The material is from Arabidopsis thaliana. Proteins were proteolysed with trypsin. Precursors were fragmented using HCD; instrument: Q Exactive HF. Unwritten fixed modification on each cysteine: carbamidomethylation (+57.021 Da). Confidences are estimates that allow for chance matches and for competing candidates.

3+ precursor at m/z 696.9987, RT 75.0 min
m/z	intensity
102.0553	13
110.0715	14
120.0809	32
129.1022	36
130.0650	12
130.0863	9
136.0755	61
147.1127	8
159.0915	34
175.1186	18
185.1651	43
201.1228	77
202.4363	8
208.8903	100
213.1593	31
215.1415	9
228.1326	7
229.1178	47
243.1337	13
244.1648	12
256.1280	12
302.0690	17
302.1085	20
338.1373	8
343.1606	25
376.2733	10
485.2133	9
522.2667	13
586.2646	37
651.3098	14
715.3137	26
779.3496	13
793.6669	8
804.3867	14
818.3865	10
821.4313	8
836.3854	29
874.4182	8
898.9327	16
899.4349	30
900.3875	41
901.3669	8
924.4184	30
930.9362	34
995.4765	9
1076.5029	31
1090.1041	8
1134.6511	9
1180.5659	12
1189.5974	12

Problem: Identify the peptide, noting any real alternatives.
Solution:
#1 VENLDRWYLGQETYM(+15.99)R | near certain, 99%

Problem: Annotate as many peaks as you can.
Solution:
imm E 102.0553
imm Y 136.0755
imm W 159.0915
y1 175.1186
a2 201.1228
int(NL) 228.1326
b2 229.1178
b3 343.1606
y3 485.2133
y4-64 522.2667
y4 586.2646
y5-64 651.3098
y7-64 836.3854
y14-64^2+ 898.9327
y14-64^2+ 13C 899.4349
y7 900.3875
y14^2+ 930.9362
b9 1189.5974

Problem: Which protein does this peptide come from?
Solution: Monocopper oxidase-like protein SKS2 (SKS2, Q9FHN6), residues 514 to 529; it is shared, with other genes numbering 3.